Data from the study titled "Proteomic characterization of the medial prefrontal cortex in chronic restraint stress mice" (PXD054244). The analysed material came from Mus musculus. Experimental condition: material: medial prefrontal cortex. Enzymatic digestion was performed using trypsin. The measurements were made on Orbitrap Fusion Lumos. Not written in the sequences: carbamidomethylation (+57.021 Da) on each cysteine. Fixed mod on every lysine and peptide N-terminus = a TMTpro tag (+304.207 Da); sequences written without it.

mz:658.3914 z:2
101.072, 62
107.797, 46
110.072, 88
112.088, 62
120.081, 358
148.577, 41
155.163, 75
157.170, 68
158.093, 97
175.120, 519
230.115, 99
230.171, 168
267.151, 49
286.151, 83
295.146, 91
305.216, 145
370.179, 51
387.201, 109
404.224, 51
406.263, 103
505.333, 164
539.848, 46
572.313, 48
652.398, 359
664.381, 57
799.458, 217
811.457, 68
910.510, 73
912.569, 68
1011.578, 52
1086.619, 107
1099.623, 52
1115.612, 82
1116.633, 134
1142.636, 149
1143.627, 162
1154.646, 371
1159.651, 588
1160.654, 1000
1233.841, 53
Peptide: TVFFLTQR
ID confidence: 99%
Molecular formula: C56[13C]7H99N13[15N]2O15; Intensity explained: 42%; Backbone bonds with an ion: 6 of 7; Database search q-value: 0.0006; Neutral mass: 1314.768 Da; Stretches of unproven order: T6-Q7
Peak assignments: 175.12: y1, 652.40: b3, 120.08: immonium F, 799.46: b4, 505.33: b2, 305.22: intact tag, 387.20: y3-NH3, 406.26: b1, 158.09: y1-NH3, 286.15: y2-NH3, 910.51: y7, 912.57: b5, 811.46: y6, 101.07: immonium Q, 112.09: immonium R-NH3, 664.38: y5, 404.22: y3